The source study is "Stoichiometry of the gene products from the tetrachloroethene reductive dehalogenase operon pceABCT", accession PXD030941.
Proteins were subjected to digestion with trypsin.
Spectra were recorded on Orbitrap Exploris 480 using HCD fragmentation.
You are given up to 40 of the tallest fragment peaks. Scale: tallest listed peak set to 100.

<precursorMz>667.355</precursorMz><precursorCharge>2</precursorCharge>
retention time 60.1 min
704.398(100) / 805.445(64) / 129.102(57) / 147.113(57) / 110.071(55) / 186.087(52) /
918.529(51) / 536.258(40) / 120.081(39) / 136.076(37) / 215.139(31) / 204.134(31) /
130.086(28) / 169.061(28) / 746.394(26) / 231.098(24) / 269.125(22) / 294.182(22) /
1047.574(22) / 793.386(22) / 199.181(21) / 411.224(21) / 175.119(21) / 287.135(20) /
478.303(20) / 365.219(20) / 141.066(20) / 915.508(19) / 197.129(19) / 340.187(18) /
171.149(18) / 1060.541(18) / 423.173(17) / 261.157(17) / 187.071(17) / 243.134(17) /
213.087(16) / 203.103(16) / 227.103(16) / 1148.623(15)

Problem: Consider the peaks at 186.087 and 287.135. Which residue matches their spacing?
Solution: gap=101.048; residue=threonine (T); residue mass=101.048

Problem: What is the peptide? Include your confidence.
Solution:
#1 ANTELTPELAFK: 99%

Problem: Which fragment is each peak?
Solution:
704.40: y6
805.45: y7
129.10: y1-H2O
147.11: y1
186.09: b2
918.53: y8
120.08: immonium F
215.14: int(LT)
130.09: y1-NH3
169.06: b2-NH3
231.10: int(TE)
269.13: b3-H2O
294.18: y2
1047.57: y9
411.22: int(PELA)
287.14: b3
478.30: y4
365.22: y3
197.13: int(LT-H2O)
340.19: int(PEL)
243.13: int(EL)
213.09: int(TE-H2O)
203.10: int(TE-CO)
227.10: int(PE)
1148.62: y10